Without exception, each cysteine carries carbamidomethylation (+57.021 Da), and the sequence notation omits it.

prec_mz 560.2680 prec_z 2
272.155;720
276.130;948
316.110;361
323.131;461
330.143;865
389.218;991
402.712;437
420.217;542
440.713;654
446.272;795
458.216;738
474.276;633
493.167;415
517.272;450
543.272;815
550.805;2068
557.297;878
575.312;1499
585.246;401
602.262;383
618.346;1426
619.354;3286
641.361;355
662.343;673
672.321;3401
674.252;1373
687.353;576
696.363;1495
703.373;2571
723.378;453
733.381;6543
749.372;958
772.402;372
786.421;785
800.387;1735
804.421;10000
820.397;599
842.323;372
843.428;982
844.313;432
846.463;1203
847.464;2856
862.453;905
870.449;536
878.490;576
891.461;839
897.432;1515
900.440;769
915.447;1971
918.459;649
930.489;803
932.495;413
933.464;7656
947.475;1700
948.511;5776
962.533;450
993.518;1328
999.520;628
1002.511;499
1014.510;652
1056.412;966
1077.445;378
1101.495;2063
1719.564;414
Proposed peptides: {"DAETQEWLK": "99%"}
Elemental formula: C49H74N12O18; Mass error: -2.6 ppm; Bond coverage: 5 of 8; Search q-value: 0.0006; Taxon: Periconia digitata
Assignments:
mz,ion
316.11,b3
402.71,y6^2
446.27,y3
557.30,y4-18
575.31,y4
674.25,b6
703.37,y5
786.42,y6-18
804.42,y6
842.32,b7-18
915.45,y7-18
933.46,y7

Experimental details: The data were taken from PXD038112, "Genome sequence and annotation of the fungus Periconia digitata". The sample originates from Periconia digitata. Recorded for this sample: strain: Y3 (CNCM I-4278); material: mycelium. Proteins were proteolysed with trypsin. For these measurements the instrument was timsTOF Pro.